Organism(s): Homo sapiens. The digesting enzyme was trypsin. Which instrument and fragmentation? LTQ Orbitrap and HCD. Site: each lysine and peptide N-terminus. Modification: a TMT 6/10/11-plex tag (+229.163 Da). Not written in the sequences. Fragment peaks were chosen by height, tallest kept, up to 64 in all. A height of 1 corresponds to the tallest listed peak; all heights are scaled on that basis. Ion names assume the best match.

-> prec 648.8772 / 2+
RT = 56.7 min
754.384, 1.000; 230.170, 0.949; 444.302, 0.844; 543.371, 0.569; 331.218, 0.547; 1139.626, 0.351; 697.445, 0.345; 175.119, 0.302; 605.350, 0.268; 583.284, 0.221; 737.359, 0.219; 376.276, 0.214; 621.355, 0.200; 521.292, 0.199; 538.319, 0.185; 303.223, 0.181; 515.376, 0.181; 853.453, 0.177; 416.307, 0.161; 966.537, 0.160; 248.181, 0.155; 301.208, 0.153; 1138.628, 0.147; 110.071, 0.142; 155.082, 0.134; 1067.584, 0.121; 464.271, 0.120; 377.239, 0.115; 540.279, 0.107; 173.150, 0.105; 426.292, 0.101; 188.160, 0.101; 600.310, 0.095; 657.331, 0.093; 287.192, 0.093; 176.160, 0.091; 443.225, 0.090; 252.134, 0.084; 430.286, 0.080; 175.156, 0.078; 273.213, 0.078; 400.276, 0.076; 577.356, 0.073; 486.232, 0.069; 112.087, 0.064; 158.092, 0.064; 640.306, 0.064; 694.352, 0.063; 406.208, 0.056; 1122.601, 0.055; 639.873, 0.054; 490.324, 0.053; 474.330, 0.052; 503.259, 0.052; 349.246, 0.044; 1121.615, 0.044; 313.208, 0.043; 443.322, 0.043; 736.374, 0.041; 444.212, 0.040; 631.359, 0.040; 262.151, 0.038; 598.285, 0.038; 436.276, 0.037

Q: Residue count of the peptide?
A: Residues: 11.

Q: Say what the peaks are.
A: imm. R-NH3 at 112.087, int PG at 155.082, y1-NH3 at 158.092, y1 at 175.119, whole tag at 230.170, y5(2+) at 252.134, y2 at 262.151, a1 at 303.223, b1 at 331.218, y4 at 406.208, a2 at 416.307, b2-H2O at 426.292, b2 at 444.302, y5-NH3 at 486.232, y5 at 503.259, a3 at 515.376, b3 at 543.371, y6-NH3 at 583.284, y6 at 600.310, prec-H2O(2+) at 639.873, y7-NH3 at 640.306, y7 at 657.331, b5 at 697.445, y8-H2O at 736.374, y8-NH3 at 737.359, y8 at 754.384, y9 at 853.453, y10 at 966.537

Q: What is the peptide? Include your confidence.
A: {"TLVPGPPGSSR": "99%"}